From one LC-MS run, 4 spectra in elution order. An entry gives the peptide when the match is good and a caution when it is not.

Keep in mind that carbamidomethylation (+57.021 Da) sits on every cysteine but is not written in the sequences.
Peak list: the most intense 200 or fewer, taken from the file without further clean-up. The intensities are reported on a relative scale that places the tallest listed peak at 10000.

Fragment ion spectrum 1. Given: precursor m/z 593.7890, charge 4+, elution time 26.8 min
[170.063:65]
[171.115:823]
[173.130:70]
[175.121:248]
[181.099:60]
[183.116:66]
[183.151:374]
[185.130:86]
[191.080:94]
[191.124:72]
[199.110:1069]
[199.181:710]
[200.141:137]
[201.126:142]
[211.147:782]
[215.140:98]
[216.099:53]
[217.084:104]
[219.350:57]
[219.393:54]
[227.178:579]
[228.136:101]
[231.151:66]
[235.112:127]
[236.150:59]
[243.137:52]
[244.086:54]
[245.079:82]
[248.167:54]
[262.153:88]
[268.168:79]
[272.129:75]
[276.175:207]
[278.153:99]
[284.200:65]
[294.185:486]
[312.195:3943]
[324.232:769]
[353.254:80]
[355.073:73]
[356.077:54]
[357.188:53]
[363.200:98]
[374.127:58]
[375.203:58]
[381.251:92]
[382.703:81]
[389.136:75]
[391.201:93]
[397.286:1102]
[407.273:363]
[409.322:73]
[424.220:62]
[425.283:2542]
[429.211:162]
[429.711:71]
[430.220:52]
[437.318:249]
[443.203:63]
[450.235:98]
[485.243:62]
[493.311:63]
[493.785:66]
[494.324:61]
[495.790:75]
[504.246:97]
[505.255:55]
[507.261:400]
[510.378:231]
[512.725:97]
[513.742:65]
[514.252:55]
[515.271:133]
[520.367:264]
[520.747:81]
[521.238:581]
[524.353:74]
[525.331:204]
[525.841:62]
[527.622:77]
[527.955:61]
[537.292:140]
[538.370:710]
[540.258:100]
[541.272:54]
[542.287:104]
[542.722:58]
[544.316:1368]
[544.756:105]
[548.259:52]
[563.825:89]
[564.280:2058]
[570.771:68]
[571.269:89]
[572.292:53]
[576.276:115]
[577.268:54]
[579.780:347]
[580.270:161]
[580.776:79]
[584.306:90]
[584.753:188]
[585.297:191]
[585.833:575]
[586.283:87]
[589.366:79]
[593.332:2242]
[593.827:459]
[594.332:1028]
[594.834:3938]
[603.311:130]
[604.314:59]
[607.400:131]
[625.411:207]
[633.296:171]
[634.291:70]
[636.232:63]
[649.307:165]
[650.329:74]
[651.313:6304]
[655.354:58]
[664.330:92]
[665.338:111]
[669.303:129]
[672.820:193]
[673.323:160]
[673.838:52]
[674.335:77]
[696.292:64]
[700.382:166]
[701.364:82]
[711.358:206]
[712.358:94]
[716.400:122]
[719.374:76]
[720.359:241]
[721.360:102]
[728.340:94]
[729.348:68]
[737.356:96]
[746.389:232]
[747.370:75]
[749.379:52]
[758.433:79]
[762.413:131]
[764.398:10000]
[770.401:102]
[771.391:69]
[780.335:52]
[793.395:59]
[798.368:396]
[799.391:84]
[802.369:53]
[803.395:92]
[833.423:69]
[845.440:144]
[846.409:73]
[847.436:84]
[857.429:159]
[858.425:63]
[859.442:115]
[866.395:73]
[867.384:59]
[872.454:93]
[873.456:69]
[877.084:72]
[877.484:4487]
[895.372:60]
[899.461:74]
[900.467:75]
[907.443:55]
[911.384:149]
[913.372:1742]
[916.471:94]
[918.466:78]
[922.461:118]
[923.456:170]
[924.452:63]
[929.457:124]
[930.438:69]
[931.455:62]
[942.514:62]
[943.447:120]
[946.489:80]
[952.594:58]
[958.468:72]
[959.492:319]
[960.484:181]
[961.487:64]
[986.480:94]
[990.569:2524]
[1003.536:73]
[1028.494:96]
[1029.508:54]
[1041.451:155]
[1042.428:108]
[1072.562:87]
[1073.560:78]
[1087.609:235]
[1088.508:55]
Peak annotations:
y1	175.12
y2	262.15
y5	649.31
y6	720.36
y7	857.43
y7^2	429.21
y10^2	579.78
y11^2	672.82
b2	200.14
b5	542.29
b7	770.40
b8	899.46
b8^2	450.24
b9	1028.49
y10-H2O^2	570.77
y10-NH3^2	571.27
y12-H2O^2	728.34
b2-NH3	183.12
y7^2 iso1	429.71
y11^2 iso1	673.32
y6 iso1	721.36
y7 iso1	858.43
b8 iso1	900.47
Candidate: AKLDNLDEEWATEHACQVSR
Confidence: high, 90%
Not ruled out: none close

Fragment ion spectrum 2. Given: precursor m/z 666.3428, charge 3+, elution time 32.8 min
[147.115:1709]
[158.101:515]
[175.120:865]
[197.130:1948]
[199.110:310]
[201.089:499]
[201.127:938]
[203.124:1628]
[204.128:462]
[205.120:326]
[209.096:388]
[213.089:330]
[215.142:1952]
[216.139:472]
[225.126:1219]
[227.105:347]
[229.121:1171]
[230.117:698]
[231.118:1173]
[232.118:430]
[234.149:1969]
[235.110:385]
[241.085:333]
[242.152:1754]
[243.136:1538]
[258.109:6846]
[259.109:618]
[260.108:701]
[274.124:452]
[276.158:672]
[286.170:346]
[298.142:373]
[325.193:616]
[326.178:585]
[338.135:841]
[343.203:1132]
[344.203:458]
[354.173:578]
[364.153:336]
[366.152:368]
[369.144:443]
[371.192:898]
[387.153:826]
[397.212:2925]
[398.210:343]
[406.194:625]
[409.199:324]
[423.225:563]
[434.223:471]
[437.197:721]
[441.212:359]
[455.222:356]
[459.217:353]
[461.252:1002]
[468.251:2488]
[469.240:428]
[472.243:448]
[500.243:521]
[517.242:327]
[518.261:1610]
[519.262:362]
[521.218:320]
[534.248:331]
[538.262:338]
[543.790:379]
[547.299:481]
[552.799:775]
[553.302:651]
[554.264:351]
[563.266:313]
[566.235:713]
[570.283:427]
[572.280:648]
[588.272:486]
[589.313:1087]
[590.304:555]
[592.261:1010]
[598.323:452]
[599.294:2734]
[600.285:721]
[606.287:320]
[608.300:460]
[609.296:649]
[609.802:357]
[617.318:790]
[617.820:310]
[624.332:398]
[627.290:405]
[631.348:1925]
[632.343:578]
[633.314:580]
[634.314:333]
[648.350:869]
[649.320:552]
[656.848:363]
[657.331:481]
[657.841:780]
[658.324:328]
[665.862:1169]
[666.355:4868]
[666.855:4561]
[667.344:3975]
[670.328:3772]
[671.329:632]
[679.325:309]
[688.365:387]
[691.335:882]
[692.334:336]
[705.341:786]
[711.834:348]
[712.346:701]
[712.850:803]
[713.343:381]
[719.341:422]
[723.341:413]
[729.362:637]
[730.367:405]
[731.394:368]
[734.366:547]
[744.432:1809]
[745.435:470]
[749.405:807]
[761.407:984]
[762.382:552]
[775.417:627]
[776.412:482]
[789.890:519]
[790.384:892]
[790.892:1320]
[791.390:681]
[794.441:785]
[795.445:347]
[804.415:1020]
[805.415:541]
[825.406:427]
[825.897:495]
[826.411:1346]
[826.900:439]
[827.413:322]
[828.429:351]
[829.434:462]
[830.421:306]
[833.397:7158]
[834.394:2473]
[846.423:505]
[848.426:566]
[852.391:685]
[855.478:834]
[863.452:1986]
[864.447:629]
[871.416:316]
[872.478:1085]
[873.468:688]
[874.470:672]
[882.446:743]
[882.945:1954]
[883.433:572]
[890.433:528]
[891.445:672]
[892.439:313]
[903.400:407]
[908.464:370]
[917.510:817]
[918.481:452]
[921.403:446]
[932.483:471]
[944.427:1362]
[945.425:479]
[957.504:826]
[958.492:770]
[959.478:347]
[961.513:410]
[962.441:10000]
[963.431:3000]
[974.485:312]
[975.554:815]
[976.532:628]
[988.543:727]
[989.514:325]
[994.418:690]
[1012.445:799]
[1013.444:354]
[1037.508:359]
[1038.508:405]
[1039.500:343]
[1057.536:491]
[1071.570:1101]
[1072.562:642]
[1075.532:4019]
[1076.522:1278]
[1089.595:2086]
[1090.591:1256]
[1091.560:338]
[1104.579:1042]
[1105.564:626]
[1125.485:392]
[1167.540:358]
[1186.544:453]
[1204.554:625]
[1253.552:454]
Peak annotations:
y1	147.12
y2	276.16
y5	518.26
y6	631.35
y7	744.43
y8	872.48
b2	227.11
b6	723.34
b7	852.39
b9^2	563.27
b10	1253.55
b10^2	627.29
b14^2	825.90
y5-H2O	500.24
y8-NH3	855.48
b2-H2O	209.10
b4-NH3^2	232.12
b6-H2O	705.34
b8-H2O	994.42
a2	199.11
y5 iso1	519.26
y7 iso1	745.44
Candidate: EPRPNEECLQILGNAEK
Confidence: high, 90%
Not ruled out: none close
Further peaks fit a co-eluting peptide: GAEIEYAMAYSK (2+), giving y2 234.15, b3 258.11, b4 371.19, y3 397.21, y4 468.25, y5 599.29, y6 670.33, y7 833.40, y8 962.44

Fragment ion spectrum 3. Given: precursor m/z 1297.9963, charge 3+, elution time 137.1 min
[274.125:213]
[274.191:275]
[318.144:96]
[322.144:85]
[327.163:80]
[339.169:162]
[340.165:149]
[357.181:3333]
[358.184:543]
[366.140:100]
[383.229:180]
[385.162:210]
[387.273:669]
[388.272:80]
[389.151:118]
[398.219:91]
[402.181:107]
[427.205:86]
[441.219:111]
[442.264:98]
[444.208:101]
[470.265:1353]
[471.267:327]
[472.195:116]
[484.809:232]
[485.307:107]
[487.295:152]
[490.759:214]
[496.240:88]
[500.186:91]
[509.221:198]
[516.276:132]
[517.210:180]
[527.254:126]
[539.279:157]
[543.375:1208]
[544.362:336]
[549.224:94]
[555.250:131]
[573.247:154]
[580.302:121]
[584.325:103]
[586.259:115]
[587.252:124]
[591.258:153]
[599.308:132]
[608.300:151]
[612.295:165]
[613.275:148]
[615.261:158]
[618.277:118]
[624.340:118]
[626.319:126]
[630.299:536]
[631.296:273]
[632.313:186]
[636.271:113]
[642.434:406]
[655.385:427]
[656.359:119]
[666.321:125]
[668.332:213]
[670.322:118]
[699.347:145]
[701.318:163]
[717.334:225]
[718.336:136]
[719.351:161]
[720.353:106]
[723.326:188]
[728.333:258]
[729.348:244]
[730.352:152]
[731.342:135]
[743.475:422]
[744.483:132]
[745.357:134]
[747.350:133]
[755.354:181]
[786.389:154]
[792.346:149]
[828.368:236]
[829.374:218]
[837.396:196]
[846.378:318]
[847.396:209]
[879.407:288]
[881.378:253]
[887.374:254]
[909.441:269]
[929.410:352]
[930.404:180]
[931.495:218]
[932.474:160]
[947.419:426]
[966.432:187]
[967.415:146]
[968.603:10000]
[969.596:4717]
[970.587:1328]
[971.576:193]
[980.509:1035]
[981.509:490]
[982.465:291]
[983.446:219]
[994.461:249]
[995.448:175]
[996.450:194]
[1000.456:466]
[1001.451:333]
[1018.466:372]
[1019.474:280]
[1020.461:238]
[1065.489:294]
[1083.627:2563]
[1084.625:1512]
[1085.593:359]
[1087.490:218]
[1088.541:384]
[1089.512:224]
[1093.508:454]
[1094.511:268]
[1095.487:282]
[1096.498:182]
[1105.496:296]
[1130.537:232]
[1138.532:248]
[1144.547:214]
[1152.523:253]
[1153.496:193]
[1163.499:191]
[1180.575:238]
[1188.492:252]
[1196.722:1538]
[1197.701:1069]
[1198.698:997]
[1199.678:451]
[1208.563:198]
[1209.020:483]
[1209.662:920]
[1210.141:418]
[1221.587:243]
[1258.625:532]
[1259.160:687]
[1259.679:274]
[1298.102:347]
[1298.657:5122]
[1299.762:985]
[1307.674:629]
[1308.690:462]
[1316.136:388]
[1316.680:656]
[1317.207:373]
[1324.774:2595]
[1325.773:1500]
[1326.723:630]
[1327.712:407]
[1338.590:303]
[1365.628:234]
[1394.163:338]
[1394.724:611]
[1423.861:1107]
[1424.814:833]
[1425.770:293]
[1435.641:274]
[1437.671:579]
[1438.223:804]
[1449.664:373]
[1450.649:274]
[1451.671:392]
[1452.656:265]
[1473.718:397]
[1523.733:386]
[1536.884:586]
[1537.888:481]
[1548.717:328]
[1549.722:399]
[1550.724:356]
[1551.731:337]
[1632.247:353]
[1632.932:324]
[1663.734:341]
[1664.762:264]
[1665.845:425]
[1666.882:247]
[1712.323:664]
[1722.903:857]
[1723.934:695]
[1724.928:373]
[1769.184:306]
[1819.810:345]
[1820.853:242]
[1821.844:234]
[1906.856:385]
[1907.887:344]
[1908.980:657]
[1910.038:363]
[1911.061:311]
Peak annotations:
y2	274.19
y3	387.27
y5	543.38
y6	642.43
y7	743.48
y9	968.60
y9^2	484.81
y10	1083.63
y11	1196.72
y12	1324.77
y13	1423.86
b3	357.18
b4	470.27
b5	630.30
b6	717.33
b7	846.38
b8	947.42
b9	1018.47
b10	1105.50
y24-NH3^2	1307.67
b3-H2O	339.17
b5-H2O	612.30
b5-NH3	613.28
b7-H2O	828.37
b8-H2O	929.41
b9-H2O	1000.46
b10-H2O	1087.49
b19-H2O^2	983.45
LC internal	274.13
b3 iso1	358.18
b4 iso1	471.27
y9^2 iso1	485.31
b6 iso1	718.34
y7 iso1	744.48
b7-H2O iso1	829.37
b9-H2O iso1	1001.45
b9 iso1	1019.47
y10 iso1	1084.63
y12 iso1	1325.77
Candidate: DLQLCSETASGVDVGGQHEWGELVQLDPQTVGVIVR
Confidence: high, 90%
Not ruled out: none close

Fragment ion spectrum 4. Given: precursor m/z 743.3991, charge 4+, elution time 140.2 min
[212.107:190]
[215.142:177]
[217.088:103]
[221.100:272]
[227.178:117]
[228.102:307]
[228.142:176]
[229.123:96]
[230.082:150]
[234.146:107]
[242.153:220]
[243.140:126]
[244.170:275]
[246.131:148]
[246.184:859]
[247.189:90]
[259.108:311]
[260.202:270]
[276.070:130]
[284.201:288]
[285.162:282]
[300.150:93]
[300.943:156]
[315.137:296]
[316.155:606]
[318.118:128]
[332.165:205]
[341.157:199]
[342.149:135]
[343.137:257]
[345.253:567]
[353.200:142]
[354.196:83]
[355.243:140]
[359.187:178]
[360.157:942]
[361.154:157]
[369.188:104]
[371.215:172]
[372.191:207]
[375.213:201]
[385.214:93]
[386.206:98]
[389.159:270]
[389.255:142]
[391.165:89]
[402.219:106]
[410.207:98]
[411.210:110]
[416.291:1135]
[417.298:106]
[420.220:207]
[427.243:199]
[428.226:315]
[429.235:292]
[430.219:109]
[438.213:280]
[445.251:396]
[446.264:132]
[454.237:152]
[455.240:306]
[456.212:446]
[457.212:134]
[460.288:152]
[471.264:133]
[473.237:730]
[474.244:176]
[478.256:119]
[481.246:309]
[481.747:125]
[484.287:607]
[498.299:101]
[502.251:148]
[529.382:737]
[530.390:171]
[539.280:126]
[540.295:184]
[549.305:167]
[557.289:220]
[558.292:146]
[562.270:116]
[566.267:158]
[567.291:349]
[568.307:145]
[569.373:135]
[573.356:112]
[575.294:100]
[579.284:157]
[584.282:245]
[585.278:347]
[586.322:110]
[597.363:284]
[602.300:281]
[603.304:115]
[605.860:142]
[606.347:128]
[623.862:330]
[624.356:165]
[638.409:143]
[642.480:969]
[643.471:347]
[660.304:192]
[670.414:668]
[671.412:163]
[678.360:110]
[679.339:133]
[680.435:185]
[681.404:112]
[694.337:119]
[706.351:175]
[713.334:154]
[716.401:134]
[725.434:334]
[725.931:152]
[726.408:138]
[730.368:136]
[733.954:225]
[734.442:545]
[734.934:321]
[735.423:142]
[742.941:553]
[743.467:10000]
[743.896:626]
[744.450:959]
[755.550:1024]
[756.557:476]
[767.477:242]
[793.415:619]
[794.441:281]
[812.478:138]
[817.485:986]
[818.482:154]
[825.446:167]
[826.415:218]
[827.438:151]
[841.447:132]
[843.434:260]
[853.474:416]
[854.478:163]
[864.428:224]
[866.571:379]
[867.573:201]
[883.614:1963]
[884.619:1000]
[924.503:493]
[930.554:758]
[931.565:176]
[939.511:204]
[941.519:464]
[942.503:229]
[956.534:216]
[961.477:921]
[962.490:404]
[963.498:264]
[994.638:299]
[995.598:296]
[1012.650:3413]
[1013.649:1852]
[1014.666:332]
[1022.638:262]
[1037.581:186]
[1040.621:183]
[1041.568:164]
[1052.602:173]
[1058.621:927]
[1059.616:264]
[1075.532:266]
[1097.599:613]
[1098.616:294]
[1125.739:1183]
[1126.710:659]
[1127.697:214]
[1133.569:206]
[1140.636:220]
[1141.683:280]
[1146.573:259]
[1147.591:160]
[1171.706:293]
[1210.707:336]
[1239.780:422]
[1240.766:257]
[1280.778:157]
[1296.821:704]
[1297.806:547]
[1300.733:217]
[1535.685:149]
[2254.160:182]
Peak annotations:
y6	706.35
y8	864.43
y9	961.48
y9^2	481.25
y10	1075.53
y11	1146.57
b6	638.41
b7	725.43
b8	812.48
b9	941.52
b9^2	471.26
b11	1097.60
b11^2	549.31
b12	1210.71
b12^2	605.86
y3-NH3	332.17
y13-NH3^2	679.34
b8-H2O	794.44
b9-NH3	924.50
b11-H2O^2	540.30
b18-H2O^2	939.51
y9^2 iso1	481.75
Candidate: LGRPTLSSEVGIIICDIANPASLDEMAK
Confidence: low, 60%
Not ruled out: none close

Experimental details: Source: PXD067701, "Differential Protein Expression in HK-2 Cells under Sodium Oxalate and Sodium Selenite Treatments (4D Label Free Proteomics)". The sample was taken from Homo sapiens. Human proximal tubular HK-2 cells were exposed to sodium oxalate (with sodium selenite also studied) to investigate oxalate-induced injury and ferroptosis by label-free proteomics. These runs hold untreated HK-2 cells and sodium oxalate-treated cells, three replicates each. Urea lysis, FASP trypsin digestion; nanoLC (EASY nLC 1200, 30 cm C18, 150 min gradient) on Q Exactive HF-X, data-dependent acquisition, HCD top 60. Recorded for this sample: strain: HK-2; material: cells; treatment: sodium oxalate. The proteins underwent trypsin digestion. The data were collected using HCD fragmentation.